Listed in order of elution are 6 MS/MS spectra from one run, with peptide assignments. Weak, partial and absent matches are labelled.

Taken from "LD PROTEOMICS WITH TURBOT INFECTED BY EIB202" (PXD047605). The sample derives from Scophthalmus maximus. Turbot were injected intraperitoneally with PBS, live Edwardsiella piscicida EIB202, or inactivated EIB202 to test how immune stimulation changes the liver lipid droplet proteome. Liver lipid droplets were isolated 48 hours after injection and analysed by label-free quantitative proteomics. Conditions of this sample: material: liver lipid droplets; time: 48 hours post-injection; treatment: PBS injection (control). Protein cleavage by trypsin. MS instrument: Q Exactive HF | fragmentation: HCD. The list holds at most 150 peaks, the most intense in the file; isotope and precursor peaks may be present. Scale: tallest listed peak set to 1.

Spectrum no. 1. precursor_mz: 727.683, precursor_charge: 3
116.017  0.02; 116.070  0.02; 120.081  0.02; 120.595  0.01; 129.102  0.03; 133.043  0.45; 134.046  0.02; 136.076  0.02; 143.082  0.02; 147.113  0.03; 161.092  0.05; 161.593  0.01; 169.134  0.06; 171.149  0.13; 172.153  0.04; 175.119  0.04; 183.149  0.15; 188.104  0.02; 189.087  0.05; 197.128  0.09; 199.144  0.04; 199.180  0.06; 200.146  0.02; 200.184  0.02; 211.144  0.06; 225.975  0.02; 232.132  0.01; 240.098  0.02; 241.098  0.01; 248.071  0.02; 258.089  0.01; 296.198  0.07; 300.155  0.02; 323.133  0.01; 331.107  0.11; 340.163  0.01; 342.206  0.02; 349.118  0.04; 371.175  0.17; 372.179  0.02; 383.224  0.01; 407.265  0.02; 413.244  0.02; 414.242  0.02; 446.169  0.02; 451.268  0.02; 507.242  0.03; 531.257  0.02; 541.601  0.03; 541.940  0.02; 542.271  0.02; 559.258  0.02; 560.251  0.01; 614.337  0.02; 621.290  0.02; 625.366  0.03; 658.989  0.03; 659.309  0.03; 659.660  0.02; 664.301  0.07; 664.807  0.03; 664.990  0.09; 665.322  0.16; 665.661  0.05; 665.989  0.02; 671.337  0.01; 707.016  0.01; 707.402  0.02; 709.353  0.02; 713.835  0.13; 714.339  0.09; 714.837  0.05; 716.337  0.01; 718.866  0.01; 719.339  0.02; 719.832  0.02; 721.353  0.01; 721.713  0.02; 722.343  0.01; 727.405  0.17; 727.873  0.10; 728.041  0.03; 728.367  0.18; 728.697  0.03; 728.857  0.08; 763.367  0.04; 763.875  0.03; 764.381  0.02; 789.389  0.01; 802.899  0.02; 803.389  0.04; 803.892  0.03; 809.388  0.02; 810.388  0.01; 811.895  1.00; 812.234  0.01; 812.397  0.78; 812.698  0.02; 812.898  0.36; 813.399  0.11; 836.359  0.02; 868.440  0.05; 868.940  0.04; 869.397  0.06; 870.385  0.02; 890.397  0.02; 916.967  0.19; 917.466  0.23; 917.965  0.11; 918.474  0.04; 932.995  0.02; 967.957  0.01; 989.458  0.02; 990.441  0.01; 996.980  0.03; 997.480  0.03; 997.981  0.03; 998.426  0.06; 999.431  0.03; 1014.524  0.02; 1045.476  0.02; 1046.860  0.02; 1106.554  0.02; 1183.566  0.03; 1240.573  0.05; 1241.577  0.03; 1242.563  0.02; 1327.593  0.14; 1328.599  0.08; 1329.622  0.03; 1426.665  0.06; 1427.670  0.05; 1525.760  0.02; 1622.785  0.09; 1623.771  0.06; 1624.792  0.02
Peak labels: 133.043: imm C(cam); 134.046: imm C(cam) 13C; 136.076: imm Y; 161.092: a2; 169.134: internal PV-28; 171.149: internal VV-28; 172.153: internal VV-28 13C; 175.119: y1; 183.149: internal PI-28; 189.087: b2; 197.128: internal PV; 199.144: internal VV; 211.144: internal PI; 248.071: internal SC(cam); 258.089: internal C(cam)P; 296.198: internal PVV; 331.107: b3-18; 349.118: b3; 371.175: internal C(cam)PI; 372.179: internal EEI; 407.265: internal PIPV; 446.169: b4; 451.268: y3; 531.257: a5; 559.258: b5; 625.366: internal PVVSGK(cam); 664.301: y10^2+; 664.807: y10^2+ 13C; 664.990: y16^3+; 665.322: y16^3+ 13C; 665.661: y16^3+ 13C2; 665.989: y16^3+ 13C3; 709.353: y5; 713.835: y11^2+; 714.339: y11^2+ 13C; 714.837: y11^2+ 13C2; 763.367: y12^2+; 763.875: y12^2+ 13C; 764.381: y12^2+ 13C2; 802.899: y13-18^2+; 803.389: y13-17^2+; 803.892: y13-17^2+ 13C; 811.895: y13^2+; 812.397: y13^2+ 13C; 812.898: y13^2+ 13C2; 813.399: y13^2+ 13C3; 868.440: y14^2+; 868.940: y14^2+ 13C; 916.967: y15^2+; 917.466: y15^2+ 13C; 917.965: y15^2+ 13C2; 918.474: y15^2+ 13C3; 996.980: y16^2+; 997.480: y16^2+ 13C; 997.981: y16^2+ 13C2; 998.426: y7; 999.431: y7 13C; 1240.573: y9; 1241.577: y9 13C; 1327.593: y10; 1328.599: y10 13C; 1426.665: y11; 1427.670: y11 13C; 1622.785: y13
Candidate sequences:
* TSC(cam)PIPVVSGK(cam)EC(cam)EEIYR (70%)

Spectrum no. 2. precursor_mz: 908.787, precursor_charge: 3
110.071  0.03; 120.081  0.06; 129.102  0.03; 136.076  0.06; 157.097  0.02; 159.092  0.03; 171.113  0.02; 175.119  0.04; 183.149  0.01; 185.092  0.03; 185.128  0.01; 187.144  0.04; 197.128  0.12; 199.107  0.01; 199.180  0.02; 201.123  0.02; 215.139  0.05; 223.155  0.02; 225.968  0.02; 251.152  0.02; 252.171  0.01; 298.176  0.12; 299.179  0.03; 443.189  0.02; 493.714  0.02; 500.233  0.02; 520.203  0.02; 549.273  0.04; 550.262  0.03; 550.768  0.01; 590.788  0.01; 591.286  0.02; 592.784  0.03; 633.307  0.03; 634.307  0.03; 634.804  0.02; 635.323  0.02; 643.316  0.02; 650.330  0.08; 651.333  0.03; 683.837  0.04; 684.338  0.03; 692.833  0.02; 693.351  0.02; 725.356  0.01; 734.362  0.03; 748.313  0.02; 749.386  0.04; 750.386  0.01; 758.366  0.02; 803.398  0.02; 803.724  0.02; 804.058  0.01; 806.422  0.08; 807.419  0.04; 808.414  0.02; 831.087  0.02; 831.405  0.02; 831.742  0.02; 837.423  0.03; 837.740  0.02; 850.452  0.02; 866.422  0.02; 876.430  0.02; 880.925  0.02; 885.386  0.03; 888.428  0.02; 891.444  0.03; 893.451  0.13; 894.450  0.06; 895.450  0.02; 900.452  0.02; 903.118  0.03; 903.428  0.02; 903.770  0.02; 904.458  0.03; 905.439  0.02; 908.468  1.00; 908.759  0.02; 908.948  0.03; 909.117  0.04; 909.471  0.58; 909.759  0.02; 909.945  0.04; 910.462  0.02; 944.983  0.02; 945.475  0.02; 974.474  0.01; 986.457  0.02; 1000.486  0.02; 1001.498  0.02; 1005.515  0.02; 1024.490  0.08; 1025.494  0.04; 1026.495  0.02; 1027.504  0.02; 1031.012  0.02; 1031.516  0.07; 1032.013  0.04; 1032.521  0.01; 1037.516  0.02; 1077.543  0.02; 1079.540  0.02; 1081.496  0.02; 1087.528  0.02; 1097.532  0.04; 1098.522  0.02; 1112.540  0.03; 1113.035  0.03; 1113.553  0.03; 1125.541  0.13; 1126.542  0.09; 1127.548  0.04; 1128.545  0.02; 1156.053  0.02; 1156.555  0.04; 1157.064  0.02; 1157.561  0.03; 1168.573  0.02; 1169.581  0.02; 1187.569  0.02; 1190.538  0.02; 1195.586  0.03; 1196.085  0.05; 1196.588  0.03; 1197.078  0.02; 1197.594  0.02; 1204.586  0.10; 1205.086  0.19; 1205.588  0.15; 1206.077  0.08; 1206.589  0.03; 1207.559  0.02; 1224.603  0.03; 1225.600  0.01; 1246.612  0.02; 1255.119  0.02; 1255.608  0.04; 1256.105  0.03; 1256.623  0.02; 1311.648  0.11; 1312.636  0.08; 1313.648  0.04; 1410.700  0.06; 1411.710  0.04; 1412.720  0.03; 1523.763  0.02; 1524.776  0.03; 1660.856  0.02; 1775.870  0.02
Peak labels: 110.071: imm H; 129.102: internal GV-28; 136.076: imm Y; 157.097: internal GV; 171.113: internal TP-28; 175.119: y1; 185.092: internal PS; 187.144: a2; 197.128: b2-18; 199.107: internal TP; 201.123: internal VT; 215.139: b2; 223.155: internal HL-28; 251.152: internal HL; 298.176: b3-18; 299.179: b3-18 13C; 520.203: internal PSYGD; 549.273: y4; 633.307: y5-17; 634.307: y5-17 13C; 650.330: y5; 651.333: y5 13C; 749.386: y6; 750.386: y6 13C; 806.422: y7; 807.419: y7 13C; 876.430: y8-17; 888.428: y16^2+; 893.451: y8; 894.450: y8 13C; 895.450: y8 13C2; 944.983: y17^2+; 1024.490: y9; 1025.494: y9 13C; 1026.495: y9 13C2; 1027.504: y9 13C3; 1031.012: y19^2+; 1031.516: y19^2+ 13C; 1032.013: y19^2+ 13C2; 1032.521: y19^2+ 13C3; 1037.516: b20^2+; 1079.540: b21-17^2+; 1112.540: y20^2+; 1113.035: y20^2+ 13C; 1125.541: y10; 1126.542: y10 13C; 1127.548: y10 13C2; 1128.545: y10 13C3; 1156.053: y21^2+; 1156.555: y21^2+ 13C; 1157.064: y21^2+ 13C2; 1157.561: y21^2+ 13C3; 1195.586: y22-18^2+; 1196.085: y22-17^2+; 1196.588: y22-17^2+ 13C; 1204.586: y22^2+; 1205.086: y22^2+ 13C; 1205.588: y22^2+ 13C2; 1207.559: y11-17; 1224.603: y11; 1225.600: y11 13C; 1246.612: y23-17^2+; 1255.119: y23^2+; 1311.648: y12; 1410.700: y13; 1411.710: y13 13C; 1412.720: y13 13C2; 1523.763: y14; 1524.776: y14 13C; 1660.856: y15; 1775.870: y16
Candidate sequences:
* LTTPSYGDLN(deam)HLVSVTMSGVTTC(cam)LR at M+1 (90%)
Monoisotopic mass: 2722.3306 Da
Order taken from the database: L1-T2, G7-D8, T22-L24

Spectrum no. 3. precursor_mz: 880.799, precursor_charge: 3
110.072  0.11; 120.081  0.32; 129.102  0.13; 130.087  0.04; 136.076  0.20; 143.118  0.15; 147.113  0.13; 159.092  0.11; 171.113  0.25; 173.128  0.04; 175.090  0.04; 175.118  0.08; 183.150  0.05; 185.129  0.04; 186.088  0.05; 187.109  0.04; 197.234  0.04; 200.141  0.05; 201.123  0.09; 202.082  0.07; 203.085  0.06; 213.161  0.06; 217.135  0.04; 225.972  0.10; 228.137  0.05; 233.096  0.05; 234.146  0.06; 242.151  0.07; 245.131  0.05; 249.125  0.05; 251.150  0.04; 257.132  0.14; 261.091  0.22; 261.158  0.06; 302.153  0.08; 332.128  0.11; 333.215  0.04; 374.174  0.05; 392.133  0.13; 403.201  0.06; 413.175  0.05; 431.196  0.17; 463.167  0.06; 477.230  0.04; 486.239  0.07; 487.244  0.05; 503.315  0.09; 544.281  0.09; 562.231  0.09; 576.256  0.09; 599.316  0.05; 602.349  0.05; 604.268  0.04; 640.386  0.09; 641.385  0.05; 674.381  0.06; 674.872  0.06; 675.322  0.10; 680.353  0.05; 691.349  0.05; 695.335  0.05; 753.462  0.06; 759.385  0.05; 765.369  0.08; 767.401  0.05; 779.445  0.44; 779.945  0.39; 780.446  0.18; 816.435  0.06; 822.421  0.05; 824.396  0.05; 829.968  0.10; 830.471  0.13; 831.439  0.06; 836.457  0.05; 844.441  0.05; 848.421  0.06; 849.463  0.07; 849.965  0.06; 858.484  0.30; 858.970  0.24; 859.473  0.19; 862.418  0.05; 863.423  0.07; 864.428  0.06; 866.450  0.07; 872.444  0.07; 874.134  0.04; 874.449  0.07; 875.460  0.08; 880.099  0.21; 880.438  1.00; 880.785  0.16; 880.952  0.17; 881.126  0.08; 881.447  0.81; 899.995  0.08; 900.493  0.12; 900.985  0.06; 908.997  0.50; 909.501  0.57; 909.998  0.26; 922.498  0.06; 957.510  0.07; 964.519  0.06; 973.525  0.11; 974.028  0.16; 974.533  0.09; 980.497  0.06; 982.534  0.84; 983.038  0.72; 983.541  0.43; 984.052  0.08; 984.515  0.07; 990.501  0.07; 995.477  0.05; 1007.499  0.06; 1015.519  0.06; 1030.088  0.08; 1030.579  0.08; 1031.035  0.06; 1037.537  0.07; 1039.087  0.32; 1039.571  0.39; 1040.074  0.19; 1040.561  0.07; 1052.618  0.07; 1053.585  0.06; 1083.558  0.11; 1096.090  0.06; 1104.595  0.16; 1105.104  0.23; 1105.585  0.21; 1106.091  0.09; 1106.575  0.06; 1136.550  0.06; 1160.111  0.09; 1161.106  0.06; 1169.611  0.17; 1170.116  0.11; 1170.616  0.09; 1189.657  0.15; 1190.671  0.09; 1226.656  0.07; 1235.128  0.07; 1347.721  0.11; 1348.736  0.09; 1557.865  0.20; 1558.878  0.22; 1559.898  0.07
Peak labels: 110.072: imm H; 120.081: imm F; 129.102: y1-18; 130.087: y1-17; 143.118: a2; 147.113: y1; 171.113: b2; 173.128: internal IS-28; 175.090: internal AM-28; 185.129: internal AL; 187.109: internal VS; 201.123: internal IS; 203.085: internal AM; 213.161: internal LV; 217.135: internal ML-28; 233.096: internal ME-28; 234.146: y2; 245.131: internal ML; 249.125: internal FT; 251.150: internal LH; 261.091: internal ME; 261.158: internal LF; 302.153: b3; 332.128: internal AME; 333.215: y3; 374.174: internal EML; 392.133: internal MEM; 403.201: a4; 431.196: b4; 463.167: internal AMEM; 503.315: y5; 562.231: b5; 640.386: y6; 641.385: y6 13C; 674.381: y13^2+; 675.322: b6; 753.462: y7; 779.445: y15^2+; 779.945: y15^2+ 13C; 780.446: y15^2+ 13C2; 829.968: y16^2+; 830.471: y16^2+ 13C; 849.463: y17-18^2+; 849.965: y17-18^2+ 13C; 858.484: y17^2+; 874.134: precursor-18^3+; 874.449: precursor-17^3+; 899.995: y18-18^2+; 900.493: y18-17^2+; 908.997: y18^2+; 909.501: y18^2+ 13C; 909.998: y18^2+ 13C2; 973.525: y19-18^2+; 974.028: y19-17^2+; 974.533: y19-17^2+ 13C; 982.534: y19^2+; 983.038: y19^2+ 13C; 983.541: y19^2+ 13C2; 1030.088: y20-18^2+; 1039.087: y20^2+; 1052.618: y10; 1096.090: y21-17^2+; 1104.595: y21^2+; 1105.104: y21^2+ 13C; 1160.111: y22-18^2+; 1189.657: y11; 1347.721: y13; 1557.865: y15; 1558.878: y15 13C
Candidate sequences:
* VAMEMLFTGTPISAHDALLHGLVSK at M+2 (99%)
Monoisotopic mass: 2637.3659 Da
Order taken from the database: V1-A2, P11-I12, S13-A14, D16-L18, G21-L22

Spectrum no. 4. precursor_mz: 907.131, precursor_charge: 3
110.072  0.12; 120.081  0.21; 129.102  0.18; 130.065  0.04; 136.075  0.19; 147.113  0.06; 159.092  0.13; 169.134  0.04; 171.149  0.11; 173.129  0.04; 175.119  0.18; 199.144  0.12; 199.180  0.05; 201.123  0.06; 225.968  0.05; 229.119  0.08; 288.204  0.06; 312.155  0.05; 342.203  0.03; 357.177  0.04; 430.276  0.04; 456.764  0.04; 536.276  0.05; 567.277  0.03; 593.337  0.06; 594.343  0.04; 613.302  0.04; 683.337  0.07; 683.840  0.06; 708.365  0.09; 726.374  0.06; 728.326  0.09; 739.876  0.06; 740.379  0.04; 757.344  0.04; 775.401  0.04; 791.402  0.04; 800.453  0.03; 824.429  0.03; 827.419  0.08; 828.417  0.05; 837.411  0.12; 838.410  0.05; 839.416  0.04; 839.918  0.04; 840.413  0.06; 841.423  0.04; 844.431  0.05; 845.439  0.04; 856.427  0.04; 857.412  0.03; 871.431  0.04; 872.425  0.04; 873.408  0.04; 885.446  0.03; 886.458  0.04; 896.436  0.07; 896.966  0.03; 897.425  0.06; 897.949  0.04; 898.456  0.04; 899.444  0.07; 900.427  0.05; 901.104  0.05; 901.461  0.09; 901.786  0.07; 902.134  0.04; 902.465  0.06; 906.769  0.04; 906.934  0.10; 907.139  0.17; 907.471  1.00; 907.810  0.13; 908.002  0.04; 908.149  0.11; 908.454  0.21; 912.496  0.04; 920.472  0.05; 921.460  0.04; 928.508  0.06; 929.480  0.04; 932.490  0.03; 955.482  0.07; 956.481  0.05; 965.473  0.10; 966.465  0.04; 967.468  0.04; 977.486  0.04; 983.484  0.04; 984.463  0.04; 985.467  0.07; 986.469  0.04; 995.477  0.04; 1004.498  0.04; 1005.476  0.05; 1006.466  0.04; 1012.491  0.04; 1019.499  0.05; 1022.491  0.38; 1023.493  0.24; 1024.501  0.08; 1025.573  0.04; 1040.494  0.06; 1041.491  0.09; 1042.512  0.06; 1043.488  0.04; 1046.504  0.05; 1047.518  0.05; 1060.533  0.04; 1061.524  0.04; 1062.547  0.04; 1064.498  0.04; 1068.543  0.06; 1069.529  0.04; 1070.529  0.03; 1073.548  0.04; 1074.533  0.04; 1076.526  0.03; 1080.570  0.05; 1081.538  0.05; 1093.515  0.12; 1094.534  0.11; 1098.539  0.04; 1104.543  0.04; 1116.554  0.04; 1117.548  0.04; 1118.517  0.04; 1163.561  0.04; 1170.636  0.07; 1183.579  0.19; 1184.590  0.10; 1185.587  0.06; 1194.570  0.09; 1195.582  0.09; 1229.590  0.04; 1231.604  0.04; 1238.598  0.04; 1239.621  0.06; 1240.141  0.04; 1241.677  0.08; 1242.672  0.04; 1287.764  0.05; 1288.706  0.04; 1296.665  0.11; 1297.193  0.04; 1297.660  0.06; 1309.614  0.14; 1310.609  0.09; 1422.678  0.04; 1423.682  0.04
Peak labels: 136.075: imm Y; 171.149: a2; 175.119: y1; 199.144: b2; 288.204: y2; 342.203: internal IDI; 357.177: internal QID; 430.276: y4; 593.337: y5; 594.343: y5 13C; 708.365: y6; 827.419: b8; 828.417: b8 13C; 837.411: y7; 838.410: y7 13C; 839.416: y7 13C2; 901.104: precursor-17^3+; 955.482: b9; 956.481: b9 13C; 965.473: y8; 1004.498: y9-18; 1005.476: y9-17; 1022.491: y9; 1023.493: y9 13C; 1024.501: y9 13C2; 1068.543: b10; 1093.515: y10; 1183.579: b11; 1184.590: b11 13C; 1185.587: b11 13C2; 1194.570: y11; 1195.582: y11 13C; 1296.665: b12; 1297.660: b12 13C; 1309.614: y12; 1310.609: y12 13C; 1422.678: y13; 1423.682: y13 13C
Candidate sequences:
* VVLDGEDVQIDILDTAGQEDYAAIR at M+1 (90%)
Monoisotopic mass: 2717.3396 Da
Order taken from the database: L3-V8

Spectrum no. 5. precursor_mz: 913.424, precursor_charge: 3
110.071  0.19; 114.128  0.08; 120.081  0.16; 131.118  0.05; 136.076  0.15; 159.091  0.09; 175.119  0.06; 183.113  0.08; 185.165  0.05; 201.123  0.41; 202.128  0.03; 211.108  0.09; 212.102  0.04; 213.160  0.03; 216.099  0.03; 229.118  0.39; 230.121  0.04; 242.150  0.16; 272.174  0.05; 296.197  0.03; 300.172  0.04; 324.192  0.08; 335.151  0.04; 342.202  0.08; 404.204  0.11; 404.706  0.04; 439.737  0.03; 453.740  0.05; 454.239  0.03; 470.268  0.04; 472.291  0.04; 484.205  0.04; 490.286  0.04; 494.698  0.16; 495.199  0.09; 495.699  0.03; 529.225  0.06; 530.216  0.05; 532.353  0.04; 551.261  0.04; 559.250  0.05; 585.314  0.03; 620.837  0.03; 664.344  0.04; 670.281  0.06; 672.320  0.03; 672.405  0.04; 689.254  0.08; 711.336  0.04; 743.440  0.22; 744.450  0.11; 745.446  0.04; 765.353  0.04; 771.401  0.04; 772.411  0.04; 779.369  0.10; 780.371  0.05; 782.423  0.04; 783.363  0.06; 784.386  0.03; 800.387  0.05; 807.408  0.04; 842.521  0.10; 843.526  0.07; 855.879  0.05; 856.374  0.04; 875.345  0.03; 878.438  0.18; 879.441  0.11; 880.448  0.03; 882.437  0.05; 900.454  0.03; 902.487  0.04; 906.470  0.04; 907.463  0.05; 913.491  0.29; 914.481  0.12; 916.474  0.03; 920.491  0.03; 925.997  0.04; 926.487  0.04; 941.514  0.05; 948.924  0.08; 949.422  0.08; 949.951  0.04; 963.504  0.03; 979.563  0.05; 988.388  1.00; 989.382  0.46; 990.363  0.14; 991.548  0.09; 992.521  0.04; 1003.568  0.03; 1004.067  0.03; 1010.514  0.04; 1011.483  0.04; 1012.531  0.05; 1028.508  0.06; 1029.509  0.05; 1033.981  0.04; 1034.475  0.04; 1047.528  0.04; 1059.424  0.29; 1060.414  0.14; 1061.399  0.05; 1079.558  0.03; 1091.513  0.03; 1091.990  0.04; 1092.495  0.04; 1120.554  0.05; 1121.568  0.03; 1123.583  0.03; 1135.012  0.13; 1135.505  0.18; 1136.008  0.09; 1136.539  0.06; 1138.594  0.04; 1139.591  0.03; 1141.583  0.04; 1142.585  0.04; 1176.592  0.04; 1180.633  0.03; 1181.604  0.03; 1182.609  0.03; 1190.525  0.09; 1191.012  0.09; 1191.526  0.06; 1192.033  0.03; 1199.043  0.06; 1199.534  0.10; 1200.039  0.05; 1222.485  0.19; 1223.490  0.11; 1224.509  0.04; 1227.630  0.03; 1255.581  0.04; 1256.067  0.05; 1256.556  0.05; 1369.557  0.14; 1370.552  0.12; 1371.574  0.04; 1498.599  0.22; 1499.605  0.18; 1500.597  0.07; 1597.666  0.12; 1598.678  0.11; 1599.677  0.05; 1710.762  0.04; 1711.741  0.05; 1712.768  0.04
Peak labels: 110.071: imm H; 120.081: imm F; 136.076: imm Y; 159.091: imm W; 175.119: y1; 185.165: internal VI-28; 201.123: a2; 202.128: a2 13C; 211.108: b2-18; 213.160: internal VI; 216.099: internal QS; 229.118: b2; 230.121: b2 13C; 242.150: internal IQ; 272.174: internal LW-28; 300.172: internal LW; 324.192: b3-18; 335.151: y2; 342.202: b3; 470.268: b4; 494.698: y7^2+; 495.199: y7^2+ 13C; 495.699: y7^2+ 13C2; 529.225: y4; 530.216: y8^2+; 672.320: b6; 689.254: y5; 711.336: b7-18; 855.879: y13^2+; 856.374: y13^2+ 13C; 948.924: y14^2+; 949.422: y14^2+ 13C; 988.388: y7; 1011.483: b9-17; 1028.508: b9; 1029.509: b9 13C; 1033.981: y16^2+; 1034.475: y16^2+ 13C; 1059.424: y8; 1123.583: b10-18; 1135.012: y18^2+; 1135.505: y18^2+ 13C; 1136.008: y18^2+ 13C2; 1141.583: b10; 1142.585: b10 13C; 1190.525: y19-17^2+; 1199.043: y19^2+; 1199.534: y19^2+ 13C; 1200.039: y19^2+ 13C2; 1222.485: y9; 1223.490: y9 13C; 1255.581: y20^2+; 1369.557: y10; 1370.552: y10 13C; 1498.599: y11; 1499.605: y11 13C; 1500.597: y11 13C2; 1597.666: y12; 1598.678: y12 13C; 1599.677: y12 13C2; 1710.762: y13
Candidate sequences:
* EVIQSDGLWLVEFYAPW(ox)C(cam)GHC(cam)R (40%)
* EVIQSDGLWLVEFYAP(ox)WC(cam)GHC(cam)R (35%)
Too few site-determining ions to place the modification firmly.

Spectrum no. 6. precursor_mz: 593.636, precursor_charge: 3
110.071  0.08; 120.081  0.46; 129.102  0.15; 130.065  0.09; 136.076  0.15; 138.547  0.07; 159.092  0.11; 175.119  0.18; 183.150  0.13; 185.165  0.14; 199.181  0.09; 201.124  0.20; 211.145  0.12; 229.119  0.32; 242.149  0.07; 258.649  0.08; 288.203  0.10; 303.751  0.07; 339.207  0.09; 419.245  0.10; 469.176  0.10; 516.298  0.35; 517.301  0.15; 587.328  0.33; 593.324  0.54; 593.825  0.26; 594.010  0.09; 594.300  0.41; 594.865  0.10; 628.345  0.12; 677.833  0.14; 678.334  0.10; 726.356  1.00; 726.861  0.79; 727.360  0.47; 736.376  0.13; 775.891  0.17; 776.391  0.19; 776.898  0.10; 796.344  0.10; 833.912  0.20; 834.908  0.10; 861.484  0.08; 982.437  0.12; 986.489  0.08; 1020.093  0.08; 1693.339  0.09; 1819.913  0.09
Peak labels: 120.081: imm F; 159.092: imm W; 175.119: y1; 183.150: internal PI-28; 201.124: a2; 211.145: internal PI; 229.119: b2; 258.649: y4^2+; 419.245: y3; 516.298: y4; 517.301: y4 13C; 587.328: y5; 677.833: y11^2+; 678.334: y11^2+ 13C; 726.356: y12^2+; 726.861: y12^2+ 13C; 727.360: y12^2+ 13C2; 775.891: y13^2+; 776.391: y13^2+ 13C; 776.898: y13^2+ 13C2; 796.344: b7; 982.437: b8
Candidate sequences:
* LDVPSFDWPIAPFPR with a sodium ion in place of a proton (+21.982 Da); the site is not settled (90%)